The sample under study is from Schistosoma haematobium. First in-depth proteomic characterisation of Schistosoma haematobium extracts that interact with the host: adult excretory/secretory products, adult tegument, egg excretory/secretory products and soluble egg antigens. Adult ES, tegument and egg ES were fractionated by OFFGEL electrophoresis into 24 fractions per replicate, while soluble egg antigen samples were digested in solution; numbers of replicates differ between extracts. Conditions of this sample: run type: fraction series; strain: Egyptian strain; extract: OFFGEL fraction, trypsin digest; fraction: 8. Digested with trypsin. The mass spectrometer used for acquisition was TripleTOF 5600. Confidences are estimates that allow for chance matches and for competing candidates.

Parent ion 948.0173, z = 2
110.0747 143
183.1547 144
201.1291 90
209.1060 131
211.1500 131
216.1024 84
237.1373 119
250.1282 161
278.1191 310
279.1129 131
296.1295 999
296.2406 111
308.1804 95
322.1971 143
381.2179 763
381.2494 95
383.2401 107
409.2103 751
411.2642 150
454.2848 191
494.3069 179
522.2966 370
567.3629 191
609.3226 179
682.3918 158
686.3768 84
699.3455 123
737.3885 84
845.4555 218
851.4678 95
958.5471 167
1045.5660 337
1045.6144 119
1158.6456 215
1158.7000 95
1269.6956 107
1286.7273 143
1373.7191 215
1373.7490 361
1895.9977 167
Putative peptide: [-17.0265]-QSPLISQLSLYDIAHVK, probability 99%
Monoisotopic mass: 1894.0200 Da | Precursor mass error: +0.0 ppm | Share of listed intensity explained: 73% | Cleavages seen: 12 of 16 | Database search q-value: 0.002 | Neutral mass: 1894.020 Da | Residues the ladder does not order: Q1-P3, H15-K17
Fragment annotation: 296.1295 -> b3 | 381.2179 -> a4 | 409.2103 -> b4 | 522.2966 -> b5 | 1373.7490 -> y12 | 1045.5660 -> y9 | 278.1191 -> b3-H2O | 845.4555 -> y7 | 1158.6456 -> y10 | 567.3629 -> y5 | 454.2848 -> y4 | 609.3226 -> b6 | 958.5471 -> y8 | 682.3918 -> y6 | 411.2642 -> SPLI internal | 110.0747 -> immonium H | 1286.7273 -> y11 | 209.1060 -> AH internal | 237.1373 -> HV internal | 1269.6956 -> y11-NH3 | 383.2401 -> y3 | 737.3885 -> b7